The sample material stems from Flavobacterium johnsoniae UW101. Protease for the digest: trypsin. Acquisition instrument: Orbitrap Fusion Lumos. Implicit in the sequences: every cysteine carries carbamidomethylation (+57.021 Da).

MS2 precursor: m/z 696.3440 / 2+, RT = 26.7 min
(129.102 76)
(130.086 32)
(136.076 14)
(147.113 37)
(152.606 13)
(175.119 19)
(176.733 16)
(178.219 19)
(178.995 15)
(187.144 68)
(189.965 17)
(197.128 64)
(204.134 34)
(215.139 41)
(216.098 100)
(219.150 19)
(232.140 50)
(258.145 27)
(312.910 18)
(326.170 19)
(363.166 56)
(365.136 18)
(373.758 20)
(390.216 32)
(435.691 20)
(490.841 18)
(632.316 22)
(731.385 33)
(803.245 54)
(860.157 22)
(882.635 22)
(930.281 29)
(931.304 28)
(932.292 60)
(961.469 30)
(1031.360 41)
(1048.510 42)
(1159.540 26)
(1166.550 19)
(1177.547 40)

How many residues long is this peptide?
12 residues.

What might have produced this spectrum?
LTESTEVNQWGK (0.99)

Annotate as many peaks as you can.
y1-H2O: 129.102
y1-NH3: 130.086
y1: 147.113
a2: 187.144
b2-H2O: 197.128
y2: 204.134
b2: 215.139
b3-H2O: 326.170
y3: 390.216
y5: 632.316
y6: 731.385
y8: 961.469
y9: 1048.510
y10-H2O: 1159.540
y10: 1177.547

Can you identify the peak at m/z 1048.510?
Ion: y9. m/z: 1048.510. Corresponds to the last 9 residues (STEVNQWGK), charge 1+.

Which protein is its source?
GCN5-related N-acetyltransferase (Fjoh_2015, A5FIB9), residues 283 to 294.

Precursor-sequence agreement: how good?
Calc. m/z 696.3437, error +0.4 ppm.